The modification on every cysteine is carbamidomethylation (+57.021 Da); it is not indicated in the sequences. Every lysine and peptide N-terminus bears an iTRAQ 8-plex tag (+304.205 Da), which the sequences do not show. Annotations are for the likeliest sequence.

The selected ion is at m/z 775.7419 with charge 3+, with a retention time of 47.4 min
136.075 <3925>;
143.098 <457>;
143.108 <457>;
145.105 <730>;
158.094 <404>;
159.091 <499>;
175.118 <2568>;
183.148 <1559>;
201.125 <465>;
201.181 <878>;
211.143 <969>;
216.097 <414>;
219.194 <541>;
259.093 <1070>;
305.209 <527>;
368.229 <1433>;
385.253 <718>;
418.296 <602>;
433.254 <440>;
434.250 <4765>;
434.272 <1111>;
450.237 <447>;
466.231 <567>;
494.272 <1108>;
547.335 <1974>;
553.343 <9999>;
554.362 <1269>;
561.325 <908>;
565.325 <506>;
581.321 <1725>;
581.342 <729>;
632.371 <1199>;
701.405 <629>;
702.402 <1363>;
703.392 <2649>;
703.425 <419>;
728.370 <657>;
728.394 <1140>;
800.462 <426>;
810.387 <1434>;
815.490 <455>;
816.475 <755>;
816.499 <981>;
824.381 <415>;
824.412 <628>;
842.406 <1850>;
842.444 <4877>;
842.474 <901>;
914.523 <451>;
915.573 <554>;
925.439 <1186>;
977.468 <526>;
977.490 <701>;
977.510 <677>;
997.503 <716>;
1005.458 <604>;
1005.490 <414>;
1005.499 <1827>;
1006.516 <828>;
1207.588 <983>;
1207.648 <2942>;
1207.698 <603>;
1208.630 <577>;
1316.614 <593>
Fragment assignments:
175.118 y1 +R
385.253 y3 +PI
553.343 y5 +PA
997.503 y9
1207.648 y11 +PL
434.250 b1 +E
581.321 b2 +F
728.394 b3 +F
842.444 b4 +N
1005.499 b5 +Y
158.094 y1-NH3
368.229 y3-NH3
824.412 b4-H2O
183.148 internal LP-CO
201.125 internal LS
211.143 internal LP
136.075 Imm-Y
305.209 cleaved tag
Candidate peptides:
1. EFFNYLPLSNQDPAPIR (confidence 0.99)
Mods: only the fixed ones | Monoisotopic mass: 2324.2108 Da | Error: -3.0 ppm | Bond coverage: 10 of 16 | Neutral mass: 2324.204 Da | Residues the ladder does not order: P7-L8, S9-D12, P13-A14, P15-I16

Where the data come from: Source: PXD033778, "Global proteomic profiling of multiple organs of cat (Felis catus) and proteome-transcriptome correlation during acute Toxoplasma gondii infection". Organism of origin: Felis catus. The sample: time: 7 days post-infection. Protein cleavage by trypsin. Instrument of acquisition: TripleTOF 5600.